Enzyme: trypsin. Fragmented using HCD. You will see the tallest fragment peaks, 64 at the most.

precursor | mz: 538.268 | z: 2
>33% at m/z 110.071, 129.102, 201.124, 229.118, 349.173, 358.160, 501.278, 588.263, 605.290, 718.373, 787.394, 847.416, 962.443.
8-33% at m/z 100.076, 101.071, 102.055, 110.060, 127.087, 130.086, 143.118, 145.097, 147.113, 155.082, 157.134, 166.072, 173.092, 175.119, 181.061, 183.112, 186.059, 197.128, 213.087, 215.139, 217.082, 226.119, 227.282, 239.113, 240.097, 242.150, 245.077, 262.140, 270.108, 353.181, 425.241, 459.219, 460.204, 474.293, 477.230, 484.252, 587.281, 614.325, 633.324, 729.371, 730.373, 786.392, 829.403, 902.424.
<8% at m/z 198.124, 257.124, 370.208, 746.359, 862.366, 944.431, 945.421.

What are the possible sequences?
LDEIQQSDK
Probability: 0.99
Could also be: none in contention

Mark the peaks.
147.113 (y1), 262.140 (y2), 349.173 (y3), 477.230 (y4), 605.290 (y5), 718.373 (y6), 847.416 (y7), 962.443 (y8), 229.118 (b2), 358.160 (b3), 129.102 (y1-H2O), 130.086 (y1-NH3), 459.219 (y4-H2O), 460.204 (y4-NH3), 587.281 (y5-H2O), 588.263 (y5-NH3), 829.403 (y7-H2O), 944.431 (y8-H2O), 945.421 (y8-NH3), 201.124 (a2), 217.082 (internal-DE-CO), 242.150 (internal-IQ), 245.077 (internal-DE), 257.124 (internal-QQ), 370.208 (internal-IQQ), 101.071 (Q immonium), 102.055 (E immonium)

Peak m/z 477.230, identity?
m/z 477.230 corresponds to y4, i.e. the last 4 residues (QSDK), charge 1+.

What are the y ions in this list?
y1, y2, y3, y4, y5, y6, y7 and y8.

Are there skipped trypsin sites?
There are none.

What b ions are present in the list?
b2 and b3.